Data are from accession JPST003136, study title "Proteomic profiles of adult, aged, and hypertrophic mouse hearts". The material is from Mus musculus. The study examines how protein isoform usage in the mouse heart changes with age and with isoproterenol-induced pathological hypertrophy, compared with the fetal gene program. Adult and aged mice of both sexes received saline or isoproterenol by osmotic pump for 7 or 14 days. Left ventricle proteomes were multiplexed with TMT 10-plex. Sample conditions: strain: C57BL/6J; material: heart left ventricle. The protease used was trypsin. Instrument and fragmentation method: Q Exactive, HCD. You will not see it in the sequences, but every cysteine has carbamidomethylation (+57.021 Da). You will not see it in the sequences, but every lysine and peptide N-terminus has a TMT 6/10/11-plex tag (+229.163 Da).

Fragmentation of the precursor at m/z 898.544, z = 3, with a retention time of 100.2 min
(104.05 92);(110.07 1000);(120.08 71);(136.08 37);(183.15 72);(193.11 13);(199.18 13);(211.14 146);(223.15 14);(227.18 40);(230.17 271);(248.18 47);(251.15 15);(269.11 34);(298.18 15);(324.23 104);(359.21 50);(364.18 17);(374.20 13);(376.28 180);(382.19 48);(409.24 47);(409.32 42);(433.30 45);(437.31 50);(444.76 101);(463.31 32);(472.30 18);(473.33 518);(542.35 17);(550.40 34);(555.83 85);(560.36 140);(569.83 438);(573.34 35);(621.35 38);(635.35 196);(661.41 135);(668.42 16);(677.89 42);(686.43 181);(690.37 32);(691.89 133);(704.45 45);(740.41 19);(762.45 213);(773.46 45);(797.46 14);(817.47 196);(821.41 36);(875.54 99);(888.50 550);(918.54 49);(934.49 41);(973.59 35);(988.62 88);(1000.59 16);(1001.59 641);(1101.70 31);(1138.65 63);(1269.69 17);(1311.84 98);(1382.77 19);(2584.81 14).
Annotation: 104.05 -> immonium M, 110.07 -> immonium H, 183.15 -> int(IP-CO), 199.18 -> int(LI-CO), 211.14 -> int(IP), 223.15 -> int(LH-CO), 227.18 -> int(LI), 230.17 -> intact tag, 251.15 -> int(LH), 269.11 -> int(HM), 324.23 -> int(IPL), 359.21 -> b1, 376.28 -> y1, 382.19 -> int(LHM), 437.31 -> int(IPLI), 472.30 -> b2, 473.33 -> y2, 542.35 -> y3-H2O, 550.40 -> int(PLILL), 560.36 -> y3, 569.83 -> b8++, 573.34 -> b3, 635.35 -> b9++, 661.41 -> y4, 668.42 -> b4-H2O, 686.43 -> b4, 691.89 -> b10++, 704.45 -> y11-NH3++, 740.41 -> b11++, 762.45 -> y5, 817.47 -> b5, 875.54 -> y6, 888.50 -> b6, 973.59 -> a7, 988.62 -> y7, 1001.59 -> b7, 1101.70 -> y8, 1138.65 -> b8, 1269.69 -> b9, 1311.84 -> y10, 1382.77 -> b10
Peptide candidates:
#1 ELTLMALHMIPLILLTTSPK | 99%
Chemical formula: C119[13C]8H219N25[15N]2O31S2 | Explained intensity: 87% | Bond coverage: 19 of 19 | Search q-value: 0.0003